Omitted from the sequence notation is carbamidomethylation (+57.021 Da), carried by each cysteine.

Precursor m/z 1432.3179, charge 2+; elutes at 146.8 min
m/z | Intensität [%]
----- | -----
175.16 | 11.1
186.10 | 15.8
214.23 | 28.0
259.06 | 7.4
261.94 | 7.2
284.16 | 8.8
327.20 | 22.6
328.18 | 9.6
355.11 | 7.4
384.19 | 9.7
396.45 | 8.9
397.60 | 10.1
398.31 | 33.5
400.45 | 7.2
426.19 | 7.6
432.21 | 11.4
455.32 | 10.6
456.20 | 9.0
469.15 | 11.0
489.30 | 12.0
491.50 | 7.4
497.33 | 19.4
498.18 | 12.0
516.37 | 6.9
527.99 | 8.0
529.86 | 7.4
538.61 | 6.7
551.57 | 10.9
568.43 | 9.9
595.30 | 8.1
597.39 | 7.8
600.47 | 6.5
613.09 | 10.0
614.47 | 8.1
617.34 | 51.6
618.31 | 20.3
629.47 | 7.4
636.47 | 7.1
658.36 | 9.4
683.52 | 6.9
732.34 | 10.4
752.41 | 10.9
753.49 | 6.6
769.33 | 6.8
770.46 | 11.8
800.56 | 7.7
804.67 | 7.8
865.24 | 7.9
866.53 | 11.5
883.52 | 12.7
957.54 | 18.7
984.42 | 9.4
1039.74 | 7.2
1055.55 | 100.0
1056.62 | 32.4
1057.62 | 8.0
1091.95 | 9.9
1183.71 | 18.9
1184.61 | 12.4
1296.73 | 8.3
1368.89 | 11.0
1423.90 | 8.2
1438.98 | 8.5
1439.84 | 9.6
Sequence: NVIAVADSLTSQLLAALKPLIDQGGLSR, 99%
Calculated monoisotopic mass: 2862.6179 Da | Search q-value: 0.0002 | Order taken from the database: N1-V2, S11-L14, P19-I21, G25-S27
Annotated peaks: 1055.55 is y10, 617.34 is y6, 398.31 is b4, 1056.62 is y10 iso1, 214.23 is b2, 327.20 is b3, 618.31 is y6 iso1, 497.33 is b5, 1183.71 is y11, 186.10 is a2, 883.52 is b9, 1184.61 is y11 iso1, 489.30 is y5, 770.46 is b8, 866.53 is b9-NH3, 432.21 is y4, 175.16 is y1, 752.41 is b8-H2O, 732.34 is y7, 568.43 is b6, 984.42 is b10, 1438.98 is y14, 1296.73 is y12, 683.52 is b7, 600.47 is y6-NH3

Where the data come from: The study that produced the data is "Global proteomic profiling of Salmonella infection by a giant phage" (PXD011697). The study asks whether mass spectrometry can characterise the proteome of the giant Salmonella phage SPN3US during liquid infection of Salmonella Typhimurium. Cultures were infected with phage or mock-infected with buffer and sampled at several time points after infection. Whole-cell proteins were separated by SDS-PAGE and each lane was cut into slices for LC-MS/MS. Conditions of this sample: organism: Salmonella enterica serovar Typhimurium; material: cells; medium: M9CA medium with glucose. For digestion, trypsin was used. Mass spectrometer used: Orbitrap Fusion Lumos. Low-resolution MS/MS; allow 0.5 m/z on fragment masses.